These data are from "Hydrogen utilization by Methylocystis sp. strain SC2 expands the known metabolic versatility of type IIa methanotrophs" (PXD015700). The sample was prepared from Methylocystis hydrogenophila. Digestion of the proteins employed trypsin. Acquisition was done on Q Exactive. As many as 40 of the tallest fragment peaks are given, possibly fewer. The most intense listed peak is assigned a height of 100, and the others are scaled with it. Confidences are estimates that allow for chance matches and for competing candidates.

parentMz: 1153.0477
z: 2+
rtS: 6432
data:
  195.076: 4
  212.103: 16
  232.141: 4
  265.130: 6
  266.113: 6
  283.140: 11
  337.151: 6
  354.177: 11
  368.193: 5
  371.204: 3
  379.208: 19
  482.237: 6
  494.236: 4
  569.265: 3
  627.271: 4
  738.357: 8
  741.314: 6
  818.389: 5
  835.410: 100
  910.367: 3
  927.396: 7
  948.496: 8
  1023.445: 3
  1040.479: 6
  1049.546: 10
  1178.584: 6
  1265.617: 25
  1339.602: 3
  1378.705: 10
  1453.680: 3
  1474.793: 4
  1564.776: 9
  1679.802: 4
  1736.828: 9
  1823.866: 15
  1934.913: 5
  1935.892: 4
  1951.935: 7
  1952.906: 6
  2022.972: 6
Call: NPAAQSGDWISETLPPFDFGR, 99%
PTMs: none
Mass error: -0.1 ppm
Bond coverage: 17 of 20
Source protein: Transcription termination/antitermination protein NusA (nusA, A0ABX6EI30)
Order not shown by the fragments: N1-P2, P16-F17, G20-R21
Ion assignments: 195.076 -> b2-NH3 | 212.103 -> b2 | 232.141 -> y2 | 265.130 -> b3-H2O | 266.113 -> b3-NH3 | 283.140 -> b3 | 337.151 -> b4-NH3 | 354.177 -> b4 | 368.193 -> internal-PAAQ | 379.208 -> y3 | 482.237 -> b5 | 494.236 -> y4 | 569.265 -> b6 | 738.357 -> y6 | 741.314 -> b8 | 818.389 -> y7-NH3 | 835.410 -> y7 | 910.367 -> b9-NH3 | 927.396 -> b9 | 948.496 -> y8 | 1023.445 -> b10-NH3 | 1040.479 -> b10 | 1049.546 -> y9 | 1178.584 -> y10 | 1265.617 -> y11 | 1339.602 -> b13-H2O | 1378.705 -> y12 | 1564.776 -> y13 | 1679.802 -> y14 | 1736.828 -> y15 | 1823.866 -> y16 | 1951.935 -> y17 | 2022.972 -> y18